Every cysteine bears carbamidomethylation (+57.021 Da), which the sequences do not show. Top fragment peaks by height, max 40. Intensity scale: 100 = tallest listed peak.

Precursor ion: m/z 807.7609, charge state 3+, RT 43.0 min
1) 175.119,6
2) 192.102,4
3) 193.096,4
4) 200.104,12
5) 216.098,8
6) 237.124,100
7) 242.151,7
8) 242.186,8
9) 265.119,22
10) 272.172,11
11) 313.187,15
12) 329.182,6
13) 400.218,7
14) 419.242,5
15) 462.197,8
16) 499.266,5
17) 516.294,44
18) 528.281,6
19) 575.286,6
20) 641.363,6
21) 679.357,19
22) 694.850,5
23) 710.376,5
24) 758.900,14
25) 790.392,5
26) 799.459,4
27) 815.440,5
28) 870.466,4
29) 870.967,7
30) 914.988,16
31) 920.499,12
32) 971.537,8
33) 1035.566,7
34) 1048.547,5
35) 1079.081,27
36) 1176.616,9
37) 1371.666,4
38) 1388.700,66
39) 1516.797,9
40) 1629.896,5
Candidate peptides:
1) TYSGALAQLKPDQQIQYPPFR (tentative, 50%)
2) TYSGAIAQLKPDQQIQYPPFR (tentative, 50%)
Mass alone cannot separate the I and L versions.
Neutral mass: 2420.261 Da
Marked peaks (top candidate):
1) 175.119,6 [y1]
2) 192.102,4 [none]
3) 193.096,4 [none]
4) 200.104,12 [internal-AQ]
5) 216.098,8 [internal-SGA]
6) 237.124,100 [a2]
7) 242.151,7 [internal-QL]
8) 242.186,8 [internal-LK]
9) 265.119,22 [b2]
10) 272.172,11 [none]
11) 313.187,15 [internal-LAQ]
12) 329.182,6 [internal-SGAL]
13) 400.218,7 [none]
14) 419.242,5 [y3]
15) 462.197,8 [b5-H2O]
16) 499.266,5 [y4-NH3]
17) 516.294,44 [y4]
18) 528.281,6 [none]
19) 575.286,6 [b6-H2O]
20) 641.363,6 [none]
21) 679.357,19 [y5]
22) 694.850,5 [y11++]
23) 710.376,5 [none]
24) 758.900,14 [y12++]
25) 790.392,5 [y6-NH3]
26) 799.459,4 [none]
27) 815.440,5 [y13++]
28) 870.466,4 [y14-H2O++]
29) 870.967,7 [y14-NH3++]
30) 914.988,16 [y15++]
31) 920.499,12 [y7]
32) 971.537,8 [y16++]
33) 1035.566,7 [y18++]
34) 1048.547,5 [y8]
35) 1079.081,27 [y19++]
36) 1176.616,9 [y9]
37) 1371.666,4 [y11-NH3]
38) 1388.700,66 [y11]
39) 1516.797,9 [y12]
40) 1629.896,5 [y13]

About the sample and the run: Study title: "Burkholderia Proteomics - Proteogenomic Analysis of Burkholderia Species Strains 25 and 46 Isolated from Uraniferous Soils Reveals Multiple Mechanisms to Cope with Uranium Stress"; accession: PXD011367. Organism: Burkholderia sp. H5.7(2011). The sample: strain: SRS-46; genome: SAMN08567954; material: cells; treatment: untreated (no uranium); dose: 0 µM uranium; time: 1 day; medium: 4 M medium with 0.04% yeast extract. Enzyme used for proteolysis: trypsin. Instrument used: Q Exactive.